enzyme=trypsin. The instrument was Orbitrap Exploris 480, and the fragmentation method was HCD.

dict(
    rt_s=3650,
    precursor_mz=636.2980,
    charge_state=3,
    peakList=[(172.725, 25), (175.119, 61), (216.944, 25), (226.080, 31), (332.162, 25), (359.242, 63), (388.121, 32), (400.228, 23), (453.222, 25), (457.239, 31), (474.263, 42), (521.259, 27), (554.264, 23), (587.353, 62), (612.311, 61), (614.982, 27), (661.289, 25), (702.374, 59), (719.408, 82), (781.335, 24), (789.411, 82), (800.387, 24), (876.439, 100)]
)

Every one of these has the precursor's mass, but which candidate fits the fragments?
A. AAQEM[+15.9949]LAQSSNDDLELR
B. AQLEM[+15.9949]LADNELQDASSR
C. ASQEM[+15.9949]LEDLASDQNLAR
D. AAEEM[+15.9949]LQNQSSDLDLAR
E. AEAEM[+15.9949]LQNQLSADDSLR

D: AAEEM[+15.9949]LQNQSSDLDLAR.

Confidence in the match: 99%
Labelled peaks:
| m/z | ion |
|---|---|
| 175.119 | y1 |
| 359.242 | y3 |
| 457.239 | y4-NH3 |
| 474.263 | y4 |
| 587.353 | y5 |
| 661.289 | b6 |
| 702.374 | y6 |
| 789.411 | y7 |
| 876.439 | y8 |